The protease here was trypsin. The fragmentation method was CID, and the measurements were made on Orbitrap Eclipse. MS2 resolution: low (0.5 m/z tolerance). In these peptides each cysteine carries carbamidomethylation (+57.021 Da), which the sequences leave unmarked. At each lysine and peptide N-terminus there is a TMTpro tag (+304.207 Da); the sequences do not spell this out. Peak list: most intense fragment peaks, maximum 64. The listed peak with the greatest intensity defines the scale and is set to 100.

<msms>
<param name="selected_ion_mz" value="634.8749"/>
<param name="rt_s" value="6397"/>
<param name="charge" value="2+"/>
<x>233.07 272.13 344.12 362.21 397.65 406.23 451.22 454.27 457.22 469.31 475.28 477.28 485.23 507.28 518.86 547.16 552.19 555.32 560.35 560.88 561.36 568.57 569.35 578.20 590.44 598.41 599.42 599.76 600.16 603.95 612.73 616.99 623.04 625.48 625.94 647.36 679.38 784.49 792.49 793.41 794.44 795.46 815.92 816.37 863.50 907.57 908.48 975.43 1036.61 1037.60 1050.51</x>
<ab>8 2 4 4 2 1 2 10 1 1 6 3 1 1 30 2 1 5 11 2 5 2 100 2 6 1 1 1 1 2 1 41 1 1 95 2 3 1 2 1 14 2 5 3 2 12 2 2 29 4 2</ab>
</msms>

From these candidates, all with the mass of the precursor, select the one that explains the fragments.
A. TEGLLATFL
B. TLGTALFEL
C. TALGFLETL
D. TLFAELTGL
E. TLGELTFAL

TALGFLETL, option C. b and y ion matches: 3 for A, 3 for B, 13 for C, 3 for D and 4 for E.

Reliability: 0.99
Fragment matches: 625.94: precursor-H2O++ | 1036.61: b7 | 794.44: b5 | 907.57: b6 | 233.07: y2 | 590.44: b3 | 475.28: y4 | 1037.60: b7 isotope | 344.12: y3-H2O | 362.21: y3 | 477.28: b2 | 679.38: y6 | 908.48: b6 isotope | 792.49: y7 | 795.46: b5 isotope | 793.41: y7 isotope